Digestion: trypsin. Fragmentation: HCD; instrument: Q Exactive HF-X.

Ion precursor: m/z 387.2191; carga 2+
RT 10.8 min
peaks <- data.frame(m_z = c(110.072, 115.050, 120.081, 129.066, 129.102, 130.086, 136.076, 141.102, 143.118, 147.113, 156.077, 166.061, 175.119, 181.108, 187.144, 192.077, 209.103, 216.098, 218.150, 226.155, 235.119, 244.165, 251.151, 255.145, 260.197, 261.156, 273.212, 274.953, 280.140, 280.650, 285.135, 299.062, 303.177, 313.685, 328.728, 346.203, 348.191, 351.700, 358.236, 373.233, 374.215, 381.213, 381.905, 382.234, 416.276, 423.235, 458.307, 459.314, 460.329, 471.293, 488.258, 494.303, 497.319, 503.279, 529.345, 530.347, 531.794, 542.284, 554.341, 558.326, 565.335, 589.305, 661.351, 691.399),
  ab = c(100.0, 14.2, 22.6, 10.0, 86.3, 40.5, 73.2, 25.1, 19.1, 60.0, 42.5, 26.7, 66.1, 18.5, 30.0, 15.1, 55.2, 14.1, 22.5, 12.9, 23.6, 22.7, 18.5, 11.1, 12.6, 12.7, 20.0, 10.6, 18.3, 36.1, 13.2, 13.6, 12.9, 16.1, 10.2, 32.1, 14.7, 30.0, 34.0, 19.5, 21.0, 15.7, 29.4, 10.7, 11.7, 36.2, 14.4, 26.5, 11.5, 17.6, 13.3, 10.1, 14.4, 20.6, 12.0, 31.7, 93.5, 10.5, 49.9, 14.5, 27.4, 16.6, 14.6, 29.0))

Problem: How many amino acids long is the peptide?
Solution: Peptide length = 7 residues.

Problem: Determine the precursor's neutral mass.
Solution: 772.424 Da, i.e. (m/z − 1.00728) × 2.

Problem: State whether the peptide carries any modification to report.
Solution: No.

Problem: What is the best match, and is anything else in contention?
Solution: {"AHAIYAK": "secure"}

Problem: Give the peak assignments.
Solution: 147.113 y1; 218.150 y2; 381.213 y3; 565.335 y5; 351.700 y6++; 209.103 b2; 280.140 b3; 129.102 y1-H2O; 130.086 y1-NH3; 181.108 a2; 348.191 internal-AIY; 110.072 immonium H; 136.076 immonium Y

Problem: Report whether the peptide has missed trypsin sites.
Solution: It has none.

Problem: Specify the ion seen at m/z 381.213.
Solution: Peak m/z 381.213 -> y3: the last 3 residues (YAK), charge 1+.

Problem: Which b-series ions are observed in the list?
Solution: b2 and b3.